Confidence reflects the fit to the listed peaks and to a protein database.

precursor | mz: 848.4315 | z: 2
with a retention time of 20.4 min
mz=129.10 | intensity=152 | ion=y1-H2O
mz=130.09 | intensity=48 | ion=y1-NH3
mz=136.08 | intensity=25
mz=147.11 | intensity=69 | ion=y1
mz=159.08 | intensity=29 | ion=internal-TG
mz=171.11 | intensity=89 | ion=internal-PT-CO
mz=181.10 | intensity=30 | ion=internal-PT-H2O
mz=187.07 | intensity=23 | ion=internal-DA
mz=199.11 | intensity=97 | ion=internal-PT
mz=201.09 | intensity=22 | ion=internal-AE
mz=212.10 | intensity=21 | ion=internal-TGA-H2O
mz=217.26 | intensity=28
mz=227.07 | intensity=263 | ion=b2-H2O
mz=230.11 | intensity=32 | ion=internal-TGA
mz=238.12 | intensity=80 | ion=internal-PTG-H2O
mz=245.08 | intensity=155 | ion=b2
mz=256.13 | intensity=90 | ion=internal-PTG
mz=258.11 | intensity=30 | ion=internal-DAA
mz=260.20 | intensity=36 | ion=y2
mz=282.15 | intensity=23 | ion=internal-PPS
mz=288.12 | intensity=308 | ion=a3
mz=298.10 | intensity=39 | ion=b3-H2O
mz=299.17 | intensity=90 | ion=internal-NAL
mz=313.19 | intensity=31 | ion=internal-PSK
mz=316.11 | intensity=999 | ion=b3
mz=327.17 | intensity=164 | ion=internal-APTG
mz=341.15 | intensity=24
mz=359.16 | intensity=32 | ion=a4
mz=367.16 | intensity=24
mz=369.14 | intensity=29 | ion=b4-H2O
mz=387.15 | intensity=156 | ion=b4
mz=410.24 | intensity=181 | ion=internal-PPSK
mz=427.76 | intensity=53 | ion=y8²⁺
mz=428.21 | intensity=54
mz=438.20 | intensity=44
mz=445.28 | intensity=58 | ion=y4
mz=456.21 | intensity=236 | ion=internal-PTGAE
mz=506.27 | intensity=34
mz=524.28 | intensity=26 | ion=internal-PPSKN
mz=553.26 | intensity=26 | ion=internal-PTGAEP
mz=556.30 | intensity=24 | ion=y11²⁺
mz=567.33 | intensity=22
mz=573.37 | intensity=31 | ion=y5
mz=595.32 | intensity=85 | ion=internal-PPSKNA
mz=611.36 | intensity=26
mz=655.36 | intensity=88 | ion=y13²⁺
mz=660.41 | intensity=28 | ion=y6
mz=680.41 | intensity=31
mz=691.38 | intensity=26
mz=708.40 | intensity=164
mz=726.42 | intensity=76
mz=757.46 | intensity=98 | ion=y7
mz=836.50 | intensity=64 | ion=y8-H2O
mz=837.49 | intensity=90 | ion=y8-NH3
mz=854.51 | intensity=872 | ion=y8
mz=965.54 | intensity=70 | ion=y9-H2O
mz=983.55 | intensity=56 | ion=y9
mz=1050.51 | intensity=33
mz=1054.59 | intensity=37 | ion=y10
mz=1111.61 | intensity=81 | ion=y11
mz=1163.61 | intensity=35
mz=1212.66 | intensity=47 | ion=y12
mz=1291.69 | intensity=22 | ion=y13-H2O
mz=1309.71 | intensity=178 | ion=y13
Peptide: (+42.01)-SDAAPTGAEPPSKNALK
Conf.: 99%
Mods: acetylation on the N-terminus | Elemental formula: C72H118N20O27 | Error: +0.5 ppm | Matched intensity: 90% | Bond coverage: 14 of 16 | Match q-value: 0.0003 | Order taken from the database: S1-D2, N14-A15

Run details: Experimental condition: organism: Alternaria alternata; material: resting conidia. The enzyme used for digestion was trypsin. What were the spectra measured on? Q Exactive.